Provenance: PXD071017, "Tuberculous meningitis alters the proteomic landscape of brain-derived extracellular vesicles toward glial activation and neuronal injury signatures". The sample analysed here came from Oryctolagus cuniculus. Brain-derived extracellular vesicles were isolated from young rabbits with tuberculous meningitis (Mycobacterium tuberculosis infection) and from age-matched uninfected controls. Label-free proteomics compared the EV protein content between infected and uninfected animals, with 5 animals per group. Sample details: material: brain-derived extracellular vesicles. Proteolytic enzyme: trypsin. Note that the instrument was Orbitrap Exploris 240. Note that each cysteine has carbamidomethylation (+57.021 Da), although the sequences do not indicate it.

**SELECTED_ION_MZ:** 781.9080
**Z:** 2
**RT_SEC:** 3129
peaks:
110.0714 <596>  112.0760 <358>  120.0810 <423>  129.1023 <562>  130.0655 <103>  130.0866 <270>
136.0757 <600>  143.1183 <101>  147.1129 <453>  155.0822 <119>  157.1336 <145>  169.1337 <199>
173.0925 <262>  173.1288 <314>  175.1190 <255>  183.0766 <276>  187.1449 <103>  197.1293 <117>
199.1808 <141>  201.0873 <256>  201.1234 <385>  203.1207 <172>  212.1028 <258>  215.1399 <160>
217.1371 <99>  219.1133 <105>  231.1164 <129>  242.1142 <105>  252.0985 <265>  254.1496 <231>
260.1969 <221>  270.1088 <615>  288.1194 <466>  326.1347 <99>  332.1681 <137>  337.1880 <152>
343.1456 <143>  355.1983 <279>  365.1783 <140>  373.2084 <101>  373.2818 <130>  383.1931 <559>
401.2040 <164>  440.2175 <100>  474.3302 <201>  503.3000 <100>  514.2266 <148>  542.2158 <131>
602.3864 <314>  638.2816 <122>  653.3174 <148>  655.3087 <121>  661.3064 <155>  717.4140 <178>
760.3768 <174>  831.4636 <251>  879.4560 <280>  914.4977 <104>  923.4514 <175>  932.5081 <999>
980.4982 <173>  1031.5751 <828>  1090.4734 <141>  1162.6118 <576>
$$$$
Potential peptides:
- EASLMVTNDGATILK, 99%
PTMs: none
Calculated monoisotopic mass: 1561.8022 Da
Precursor error: -0.5 ppm
Matched intensity: 57%
Backbone bonds with an ion: 12 of 14
Protein: T-complex protein 1 subunit beta (CCT2, A0A5F9DM38)
Location: 99-113
Taxon: Oryctolagus cuniculus
Fragment assignments:
- 129.1023: y1-H2O+
- 130.0866: y1-NH3+
- 147.1129: y1+
- 173.0925: a2+
- 173.1288: internal-SL-CO
- 183.0766: b2-H2O+
- 187.1449: internal-TI-CO
- 197.1293: internal-TI-H2O
- 201.0873: b2+
- 201.1234: internal-SL
- 203.1207: internal-MV-CO
- 215.1399: internal-TI
- 231.1164: internal-MV
- 260.1969: y2+
- 270.1088: b3-H2O+
- 288.1194: b3+
- 373.2084: a4+
- 373.2818: y3+
- 383.1931: b4-H2O+
- 401.2040: b4+
- 474.3302: y4+
- 602.3864: y6+
- 717.4140: y7+
- 831.4636: y8+
- 914.4977: y9-H2O+
- 932.5081: y9+
- 1031.5751: y10+
- 1162.6118: y11+